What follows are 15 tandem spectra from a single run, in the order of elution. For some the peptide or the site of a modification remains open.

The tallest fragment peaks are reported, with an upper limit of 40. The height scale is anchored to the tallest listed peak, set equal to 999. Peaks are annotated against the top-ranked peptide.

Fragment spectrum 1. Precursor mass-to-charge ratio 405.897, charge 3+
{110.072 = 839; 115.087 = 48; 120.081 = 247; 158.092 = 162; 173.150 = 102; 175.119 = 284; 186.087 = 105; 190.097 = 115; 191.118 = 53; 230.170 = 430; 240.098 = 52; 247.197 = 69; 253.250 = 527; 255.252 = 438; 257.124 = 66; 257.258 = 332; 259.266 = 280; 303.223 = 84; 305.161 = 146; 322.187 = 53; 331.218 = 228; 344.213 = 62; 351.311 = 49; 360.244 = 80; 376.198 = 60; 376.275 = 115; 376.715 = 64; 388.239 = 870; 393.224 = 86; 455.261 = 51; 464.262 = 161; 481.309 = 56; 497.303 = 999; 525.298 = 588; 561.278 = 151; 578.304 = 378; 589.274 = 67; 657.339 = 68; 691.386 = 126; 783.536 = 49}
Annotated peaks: 110.072 Imm-H, 120.081 Imm-F, 158.092 y_1-NH3+, 175.119 y_1+, 186.087 int. NA, 230.170 tag ion, 257.124 int. NAA, 303.223 a_1+, 305.161 y_2-NH3+, 322.187 y_2+, 331.218 b_1+, 360.244 a_2+, 376.198 y_3-NH3+, 376.715 b_5++, 388.239 b_2+, 393.224 y_3+, 464.262 y_4+, 497.303 a_3+, 525.298 b_3+, 561.278 y_5-NH3+, 578.304 y_5+, 691.386 y_6+
Call: [TMT6plex]-TGHINAAFR [likely, 75%]; or anything else [unlikely, 25%]

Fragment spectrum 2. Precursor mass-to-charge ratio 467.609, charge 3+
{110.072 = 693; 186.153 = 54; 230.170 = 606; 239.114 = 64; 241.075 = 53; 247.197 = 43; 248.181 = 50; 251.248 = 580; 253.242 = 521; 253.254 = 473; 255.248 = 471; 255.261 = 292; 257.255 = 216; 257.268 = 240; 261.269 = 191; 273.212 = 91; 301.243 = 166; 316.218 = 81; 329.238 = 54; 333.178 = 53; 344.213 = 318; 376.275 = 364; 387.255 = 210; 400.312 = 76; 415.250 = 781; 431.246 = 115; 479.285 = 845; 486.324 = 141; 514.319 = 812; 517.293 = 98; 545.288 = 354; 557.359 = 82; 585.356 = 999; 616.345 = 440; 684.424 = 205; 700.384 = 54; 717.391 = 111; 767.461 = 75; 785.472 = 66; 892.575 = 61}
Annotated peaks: 110.072 Imm-H, 230.170 tag ion, 239.114 int. TH, 241.075 int. HC, 316.218 a_1+, 344.213 b_1+, 376.275 y_1+, 387.255 a_2+, 415.250 b_2+, 479.285 y_2+, 486.324 a_3+, 514.319 b_3+, 557.359 a_4+, 585.356 b_4+, 616.345 y_3+, 684.424 b_5+, 717.391 y_4+, 767.461 b_6-H2O+, 785.472 b_6+
Call: [+229.1629]-NAVAVTHCK[+229.1629] [probable, 90%]

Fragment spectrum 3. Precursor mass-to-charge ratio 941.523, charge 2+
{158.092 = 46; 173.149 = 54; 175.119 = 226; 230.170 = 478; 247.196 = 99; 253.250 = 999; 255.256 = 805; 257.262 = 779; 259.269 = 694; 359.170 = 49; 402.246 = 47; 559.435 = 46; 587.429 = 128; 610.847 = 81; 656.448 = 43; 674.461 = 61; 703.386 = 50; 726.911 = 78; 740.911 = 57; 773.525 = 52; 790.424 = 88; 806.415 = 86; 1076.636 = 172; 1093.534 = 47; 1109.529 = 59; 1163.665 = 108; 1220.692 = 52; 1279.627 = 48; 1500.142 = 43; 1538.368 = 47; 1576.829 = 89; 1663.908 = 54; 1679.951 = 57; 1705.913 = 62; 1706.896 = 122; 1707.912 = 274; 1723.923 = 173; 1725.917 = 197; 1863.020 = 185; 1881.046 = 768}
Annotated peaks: 158.092 y_1-NH3+, 175.119 y_1+, 230.170 tag ion, 402.246 y_3+, 559.435 a_1+, 587.429 b_1+, 610.847 b_8++, 656.448 b_2-H2O+, 674.461 b_2+, 740.911 b_10++, 773.525 b_3+, 806.415 y_7+, 1076.636 b_6+, 1109.529 y_10+, 1163.665 b_7+, 1220.692 b_8+, 1576.829 b_11-H2O+
Call: [TMT6plex]-K[TMT6plex]SVSSESGP[Oxidation]FNLR [likely, 75%]; or anything else [unlikely, 25%]

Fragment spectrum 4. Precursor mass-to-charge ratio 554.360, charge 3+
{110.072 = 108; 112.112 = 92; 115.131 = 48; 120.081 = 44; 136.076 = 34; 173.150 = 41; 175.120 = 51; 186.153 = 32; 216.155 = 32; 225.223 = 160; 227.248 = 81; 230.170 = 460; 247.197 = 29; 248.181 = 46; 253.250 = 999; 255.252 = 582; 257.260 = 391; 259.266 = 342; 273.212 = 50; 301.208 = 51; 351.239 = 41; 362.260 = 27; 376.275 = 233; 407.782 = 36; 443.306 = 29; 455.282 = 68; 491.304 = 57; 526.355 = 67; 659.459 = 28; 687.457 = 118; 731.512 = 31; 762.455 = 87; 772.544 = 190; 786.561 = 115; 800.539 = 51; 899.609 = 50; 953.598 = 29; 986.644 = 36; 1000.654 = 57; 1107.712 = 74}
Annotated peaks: 230.170 tag ion, 351.239 b_2++, 376.275 y_1+, 491.304 y_2+, 762.455 y_5+, 772.544 a_3+, 800.539 b_3+, 899.609 b_4+, 986.644 b_5+
Call: [TMT6plex]-K[TMT6plex]NVVSALDK[TMT6plex] [possible, 40%]; or anything else [possible, 60%]

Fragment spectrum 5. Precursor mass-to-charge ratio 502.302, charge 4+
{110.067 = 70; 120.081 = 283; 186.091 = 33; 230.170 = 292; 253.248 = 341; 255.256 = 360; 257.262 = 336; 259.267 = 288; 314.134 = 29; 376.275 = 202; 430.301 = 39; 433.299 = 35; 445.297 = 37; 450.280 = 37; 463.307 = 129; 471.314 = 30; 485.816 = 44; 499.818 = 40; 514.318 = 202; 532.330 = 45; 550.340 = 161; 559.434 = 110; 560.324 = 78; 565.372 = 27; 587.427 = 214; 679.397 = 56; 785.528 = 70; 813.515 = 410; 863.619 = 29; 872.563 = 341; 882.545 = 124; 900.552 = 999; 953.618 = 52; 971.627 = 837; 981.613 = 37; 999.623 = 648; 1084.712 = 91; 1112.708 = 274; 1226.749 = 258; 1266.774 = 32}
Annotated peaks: no ion series assigned
Call: unknown

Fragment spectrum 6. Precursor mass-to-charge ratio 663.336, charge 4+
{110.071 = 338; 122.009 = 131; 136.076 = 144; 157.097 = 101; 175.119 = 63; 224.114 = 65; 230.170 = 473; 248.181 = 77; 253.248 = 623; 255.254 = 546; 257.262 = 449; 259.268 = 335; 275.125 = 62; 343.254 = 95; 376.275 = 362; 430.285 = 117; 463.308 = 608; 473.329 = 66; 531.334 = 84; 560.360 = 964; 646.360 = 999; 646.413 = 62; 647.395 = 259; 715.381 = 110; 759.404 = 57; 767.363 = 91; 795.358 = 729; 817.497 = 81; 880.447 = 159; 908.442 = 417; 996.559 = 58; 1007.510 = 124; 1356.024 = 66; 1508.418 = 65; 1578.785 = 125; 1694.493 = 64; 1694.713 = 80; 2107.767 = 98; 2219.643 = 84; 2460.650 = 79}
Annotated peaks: 110.071 Imm-H, 136.076 Imm-Y, 230.170 tag ion, 275.125 int. HH, 343.254 b_1+, 376.275 y_1+, 430.285 b_2+, 463.308 y_2+, 531.334 b_3+, 560.360 y_3+, 646.360 b_4+, 647.395 y_4+, 767.363 a_5+, 795.358 b_5+, 817.497 y_6+, 880.447 a_6+, 908.442 b_6+
Call: [+229.1629]-LSTDC[+45.9877]LIMQN[+0.9840]HHYGISPSK[+229.1629] isolated at M+1 [likely, 65%]; or [+229.1629]-LSTDC[+45.9877]LIMQ[+0.9840]NHHYGISPSK[+229.1629] isolated at M+1 [unlikely, 15%]; or [+229.1629]-LSTDC[+45.9877]LIMQNHHYGISPSK[+229.1629] isolated at M+2 [unlikely, 5%]

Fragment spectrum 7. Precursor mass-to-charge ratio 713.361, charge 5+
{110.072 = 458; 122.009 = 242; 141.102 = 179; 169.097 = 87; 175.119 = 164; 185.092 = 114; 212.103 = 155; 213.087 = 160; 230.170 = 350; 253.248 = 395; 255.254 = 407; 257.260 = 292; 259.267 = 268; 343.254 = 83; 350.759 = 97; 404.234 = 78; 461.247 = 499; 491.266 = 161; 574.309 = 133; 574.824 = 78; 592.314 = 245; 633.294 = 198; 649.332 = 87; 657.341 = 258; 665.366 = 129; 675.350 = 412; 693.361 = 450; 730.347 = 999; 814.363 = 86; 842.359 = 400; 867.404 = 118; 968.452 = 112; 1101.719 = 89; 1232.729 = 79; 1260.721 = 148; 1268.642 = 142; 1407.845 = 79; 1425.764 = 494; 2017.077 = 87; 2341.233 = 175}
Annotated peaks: 110.072 Imm-H, 141.102 int. PA-CO, 169.097 int. PA, 175.119 y_1+, 185.092 int. PD-CO, 212.103 int. PN, 213.087 int. PD, 230.170 tag ion, 404.234 b_2+, 461.247 y_5+, 491.266 b_3+, 574.309 b_4-H2O+, 592.314 b_4+, 633.294 y_7+, 665.366 a_5+, 675.350 b_5-H2O+, 693.361 b_5+, 730.347 y_8+, 814.363 a_6+, 842.359 b_6+, 867.404 y_9+, 968.452 y_10+, 2017.077 y_19+, 2341.233 y_22+
Call: [+229.1629]-SSSTTC[+45.9877]PAPDPNLYHRPVIGILTHPGDGATGR [probable, 90%]

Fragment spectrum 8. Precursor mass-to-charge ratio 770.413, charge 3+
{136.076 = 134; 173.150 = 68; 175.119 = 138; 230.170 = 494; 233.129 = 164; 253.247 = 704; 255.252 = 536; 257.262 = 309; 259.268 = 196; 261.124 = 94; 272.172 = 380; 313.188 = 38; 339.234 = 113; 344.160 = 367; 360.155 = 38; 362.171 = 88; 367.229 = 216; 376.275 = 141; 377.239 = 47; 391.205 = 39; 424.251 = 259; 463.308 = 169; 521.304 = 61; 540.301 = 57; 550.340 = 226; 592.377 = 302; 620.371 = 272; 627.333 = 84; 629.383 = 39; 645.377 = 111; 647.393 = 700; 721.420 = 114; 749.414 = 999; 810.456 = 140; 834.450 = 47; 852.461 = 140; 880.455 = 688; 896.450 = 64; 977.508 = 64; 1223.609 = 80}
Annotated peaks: no ion series assigned
Call: not identified

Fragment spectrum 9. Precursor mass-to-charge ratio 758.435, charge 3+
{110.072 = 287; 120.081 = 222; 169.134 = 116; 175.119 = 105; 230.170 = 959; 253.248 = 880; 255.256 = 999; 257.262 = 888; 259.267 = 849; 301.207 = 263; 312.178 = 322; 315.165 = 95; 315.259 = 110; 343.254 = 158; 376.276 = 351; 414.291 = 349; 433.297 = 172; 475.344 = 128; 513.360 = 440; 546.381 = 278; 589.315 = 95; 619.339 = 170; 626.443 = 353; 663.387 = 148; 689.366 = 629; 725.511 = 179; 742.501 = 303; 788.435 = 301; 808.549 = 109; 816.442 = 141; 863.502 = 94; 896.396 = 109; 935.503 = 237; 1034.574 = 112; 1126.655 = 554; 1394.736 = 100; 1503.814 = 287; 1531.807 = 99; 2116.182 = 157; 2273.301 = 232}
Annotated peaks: no ion series assigned
Call: none found

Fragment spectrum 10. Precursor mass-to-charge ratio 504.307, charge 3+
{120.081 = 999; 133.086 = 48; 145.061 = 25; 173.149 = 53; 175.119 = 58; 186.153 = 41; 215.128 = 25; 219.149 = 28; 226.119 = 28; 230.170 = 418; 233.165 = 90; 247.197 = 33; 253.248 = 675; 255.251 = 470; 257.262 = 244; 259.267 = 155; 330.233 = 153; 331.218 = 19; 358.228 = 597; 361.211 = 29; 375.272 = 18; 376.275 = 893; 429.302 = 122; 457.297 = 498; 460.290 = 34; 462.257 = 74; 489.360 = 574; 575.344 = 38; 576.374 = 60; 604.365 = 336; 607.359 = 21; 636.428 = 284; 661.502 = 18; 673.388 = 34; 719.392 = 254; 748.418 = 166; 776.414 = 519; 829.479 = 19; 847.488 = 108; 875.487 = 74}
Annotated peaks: 120.081 Imm-F, 230.170 tag ion, 330.233 a_1+, 358.228 b_1+, 376.275 y_1+, 429.302 a_2+, 457.297 b_2+, 489.360 y_2+, 576.374 a_3+, 604.365 b_3+, 636.428 y_3+, 719.392 b_4+, 748.418 a_5+, 776.414 b_5+, 847.488 a_6+, 875.487 b_6+
Call: [TMT6plex]-QVFN[Deamidated]GVFLK[TMT6plex] [confident, 99%]
Molecular formula: C67[13C]8H117N13[15N]2O17 | Calculated monoisotopic mass: 1509.8961 Da | Bond coverage: 8 of 8 | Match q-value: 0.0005

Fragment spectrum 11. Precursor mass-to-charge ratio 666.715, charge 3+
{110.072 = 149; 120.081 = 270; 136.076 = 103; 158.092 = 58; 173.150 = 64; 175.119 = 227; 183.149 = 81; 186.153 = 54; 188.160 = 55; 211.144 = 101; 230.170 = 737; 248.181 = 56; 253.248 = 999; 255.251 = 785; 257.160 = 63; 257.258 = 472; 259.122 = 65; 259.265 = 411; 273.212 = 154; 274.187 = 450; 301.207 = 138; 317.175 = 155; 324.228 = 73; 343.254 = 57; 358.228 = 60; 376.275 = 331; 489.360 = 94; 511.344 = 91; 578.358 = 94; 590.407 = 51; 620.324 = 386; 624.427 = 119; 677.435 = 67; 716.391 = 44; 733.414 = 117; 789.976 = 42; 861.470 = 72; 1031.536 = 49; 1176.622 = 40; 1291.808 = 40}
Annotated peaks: 120.081 Imm-F, 230.170 tag ion, 358.228 b_1+, 376.275 y_1+, 489.360 y_2+, 590.407 y_3+, 620.324 b_3+, 677.435 y_4+, 733.414 b_4+, 861.470 b_5+
Call: [TMT6plex]-QFDLQTATWSTLK[TMT6plex] isolated at M+1 [confident, 99%]
Molecular formula: C86[13C]8H147N19[15N]2O26 | Calculated monoisotopic mass: 1996.1035 Da | Bond coverage: 8 of 12 | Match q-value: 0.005

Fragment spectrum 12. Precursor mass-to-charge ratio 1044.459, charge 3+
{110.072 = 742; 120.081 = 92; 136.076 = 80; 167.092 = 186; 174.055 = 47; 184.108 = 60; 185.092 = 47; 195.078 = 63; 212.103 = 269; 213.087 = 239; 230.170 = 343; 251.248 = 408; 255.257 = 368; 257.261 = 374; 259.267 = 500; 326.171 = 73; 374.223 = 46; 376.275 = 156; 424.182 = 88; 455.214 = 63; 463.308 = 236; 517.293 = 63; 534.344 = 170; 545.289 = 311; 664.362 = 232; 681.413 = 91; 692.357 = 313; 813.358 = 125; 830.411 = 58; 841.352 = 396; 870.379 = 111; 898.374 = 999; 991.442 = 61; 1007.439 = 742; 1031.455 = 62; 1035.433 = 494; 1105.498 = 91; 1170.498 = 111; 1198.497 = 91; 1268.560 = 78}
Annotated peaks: 110.072 Imm-H, 120.081 Imm-F, 136.076 Imm-Y, 184.108 int. PN-CO, 185.092 int. PD-CO, 212.103 int. PN, 213.087 int. PD, 230.170 tag ion, 326.171 int. PDI, 374.223 b_2+, 376.275 y_1+, 424.182 int. PNPD, 455.214 int. PDIE, 463.308 y_2+, 517.293 a_4+, 534.344 y_3+, 545.289 b_4+, 664.362 a_5+, 681.413 y_4+, 692.357 b_5+, 813.358 y_11++, 830.411 y_5+, 841.352 b_6+, 870.379 a_7+, 898.374 b_7+, 1007.439 a_8+, 1031.455 y_6-NH3+, 1035.433 b_8+, 1105.498 y_7+, 1170.498 a_9+, 1198.497 b_9+, 1268.560 y_8+
Call: [+229.1629]-GSGNFC[+45.9877]GHYPNPDIEYGW[+31.9898]C[+45.9877]FASK[+229.1629] [possible, 40%]; or anything else [possible, 60%]

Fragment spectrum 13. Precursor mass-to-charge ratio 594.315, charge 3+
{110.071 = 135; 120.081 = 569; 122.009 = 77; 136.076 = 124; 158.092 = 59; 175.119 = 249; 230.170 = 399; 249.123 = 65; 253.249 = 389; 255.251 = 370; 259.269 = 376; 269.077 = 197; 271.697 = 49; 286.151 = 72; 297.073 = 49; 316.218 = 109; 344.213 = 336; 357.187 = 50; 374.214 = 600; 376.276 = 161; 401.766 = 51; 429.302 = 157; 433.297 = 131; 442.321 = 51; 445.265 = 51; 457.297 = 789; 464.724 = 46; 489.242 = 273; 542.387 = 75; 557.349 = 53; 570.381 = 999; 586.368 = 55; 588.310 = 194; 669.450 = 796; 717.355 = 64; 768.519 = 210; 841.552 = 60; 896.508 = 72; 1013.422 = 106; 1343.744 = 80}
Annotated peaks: 120.081 Imm-F, 158.092 y_1-NH3+, 175.119 y_1+, 230.170 tag ion, 269.077 int. C[+45.9877]F-CO, 286.151 y_2-NH3+, 297.073 int. C[+45.9877]F, 316.218 a_1+, 344.213 b_1+, 357.187 y_3-NH3+, 374.214 y_3+, 429.302 a_2+, 457.297 b_2+, 489.242 y_4+, 542.387 a_3+, 570.381 b_3+, 588.310 y_5+, 669.450 b_4+, 717.355 y_6+, 768.519 b_5+, 1013.422 y_8+
Call: [+229.1629]-NLIVVC[+45.9877]FEVN[+0.9840]AQR [probable, 90%]

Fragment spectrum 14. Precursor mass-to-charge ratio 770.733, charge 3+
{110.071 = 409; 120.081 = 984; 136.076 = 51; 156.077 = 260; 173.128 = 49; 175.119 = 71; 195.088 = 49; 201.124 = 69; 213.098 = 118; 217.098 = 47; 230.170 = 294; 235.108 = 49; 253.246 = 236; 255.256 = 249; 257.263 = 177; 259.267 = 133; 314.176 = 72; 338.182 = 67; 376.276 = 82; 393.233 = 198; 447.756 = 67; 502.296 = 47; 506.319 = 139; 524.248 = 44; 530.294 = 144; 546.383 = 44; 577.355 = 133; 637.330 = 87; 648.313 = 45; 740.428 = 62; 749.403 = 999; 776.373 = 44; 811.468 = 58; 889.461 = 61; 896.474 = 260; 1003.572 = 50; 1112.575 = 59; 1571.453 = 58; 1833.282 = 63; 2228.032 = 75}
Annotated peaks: 110.071 Imm-H, 120.081 Imm-F, 136.076 Imm-Y, 156.077 y_1+, 173.128 int. SL-CO, 195.088 y_2-H2O+, 201.124 int. SL, 213.098 y_2+, 217.098 int. FS-H2O, 230.170 tag ion, 235.108 int. FS, 338.182 int. LSH, 393.233 b_1+, 506.319 b_2+, 577.355 b_3+, 749.403 b_5+, 896.474 b_6+
Call: [TMT6plex]-YLAGDFFSLADLSHLAFGH [probable, 90%]
Molecular formula: C107[13C]4H157N24[15N]O29 | Calculated monoisotopic mass: 2309.1684 Da | Bond coverage: 7 of 18 | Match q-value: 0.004

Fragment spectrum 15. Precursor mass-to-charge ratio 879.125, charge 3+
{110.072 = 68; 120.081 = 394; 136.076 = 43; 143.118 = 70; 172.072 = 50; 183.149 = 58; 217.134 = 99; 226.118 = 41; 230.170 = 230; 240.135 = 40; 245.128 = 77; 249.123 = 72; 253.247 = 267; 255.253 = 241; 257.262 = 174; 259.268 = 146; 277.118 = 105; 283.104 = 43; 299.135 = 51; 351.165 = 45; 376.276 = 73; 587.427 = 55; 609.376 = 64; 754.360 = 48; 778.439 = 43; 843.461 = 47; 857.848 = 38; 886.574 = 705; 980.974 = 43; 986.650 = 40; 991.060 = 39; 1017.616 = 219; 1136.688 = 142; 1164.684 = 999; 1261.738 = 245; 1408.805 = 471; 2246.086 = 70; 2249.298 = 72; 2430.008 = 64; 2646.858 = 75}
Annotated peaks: 120.081 Imm-F, 172.072 int. NG, 217.134 int. FP-CO, 230.170 tag ion, 245.128 int. FP, 249.123 int. FE-CO, 277.118 int. FE, 587.427 b_1+, 778.439 b_9++, 886.574 b_4+, 1017.616 b_5+, 1136.688 a_6+, 1164.684 b_6+, 1261.738 b_7+, 1408.805 b_8+
Call: [TMT6plex]-K[TMT6plex]IADMFPFFEGTVFENGID [probable, 90%]
Molecular formula: C118[13C]8H185N23[15N]2O34S | Calculated monoisotopic mass: 2634.3446 Da | Bond coverage: 7 of 18 | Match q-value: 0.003

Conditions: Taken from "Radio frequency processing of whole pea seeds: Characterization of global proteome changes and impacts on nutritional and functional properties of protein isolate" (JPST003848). Organism(s): Lathyrus oleraceus subsp. oleraceus. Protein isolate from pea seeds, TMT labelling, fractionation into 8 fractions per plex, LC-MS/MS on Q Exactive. Sample details: material: seed protein isolate. Protease: trypsin. Analysis was carried out on Q Exactive.